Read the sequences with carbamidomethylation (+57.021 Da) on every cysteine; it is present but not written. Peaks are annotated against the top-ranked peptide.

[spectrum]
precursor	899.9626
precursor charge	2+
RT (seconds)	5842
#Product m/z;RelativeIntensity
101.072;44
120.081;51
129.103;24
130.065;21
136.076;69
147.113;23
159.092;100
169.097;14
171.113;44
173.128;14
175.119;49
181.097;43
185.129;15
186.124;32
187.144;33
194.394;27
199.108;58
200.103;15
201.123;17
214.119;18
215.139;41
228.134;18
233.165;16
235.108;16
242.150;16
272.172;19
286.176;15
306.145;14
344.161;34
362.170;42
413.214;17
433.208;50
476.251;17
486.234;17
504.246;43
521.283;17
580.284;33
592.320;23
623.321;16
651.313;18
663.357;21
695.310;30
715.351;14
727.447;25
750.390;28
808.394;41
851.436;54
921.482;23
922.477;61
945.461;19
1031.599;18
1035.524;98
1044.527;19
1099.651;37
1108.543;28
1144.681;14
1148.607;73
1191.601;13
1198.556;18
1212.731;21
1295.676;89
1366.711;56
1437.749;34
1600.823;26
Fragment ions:
101.072 imm Q
120.081 imm F
136.076 imm Y
171.113 a2
175.119 y1
181.097 b2-H2O
199.108 b2
228.134 int. IN
235.108 int. YA
306.145 int. YAA
344.161 b3-H2O
362.170 b3
433.208 b4
476.251 a5
486.234 b5-H2O
504.246 b5
580.284 y4
623.321 a6
651.313 b6
695.310 y5
808.394 y6
851.436 y14 2+
921.482 y7
1035.524 y8
1148.607 y9
1295.676 y10
1366.711 y11
1437.749 y12
1600.823 y13
Candidates:
1. PTYAAFINLLN[Deamidated]NYQR [95%]
Explained intensity: 58%
Bond coverage: 12 of 14
Protein's organism: Homo sapiens
Precursor neutral mass: 1797.911 Da
Stretches of unproven order: N12-Q14

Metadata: In terms of species, the sample is from Homo sapiens. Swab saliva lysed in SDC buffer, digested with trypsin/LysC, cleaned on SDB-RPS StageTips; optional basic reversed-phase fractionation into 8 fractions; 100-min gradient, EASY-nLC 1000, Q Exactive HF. Experimental condition: material: saliva; clinical group: healthy; fraction: 6. The sample was digested using trypsin. Method used for fragmentation: HCD.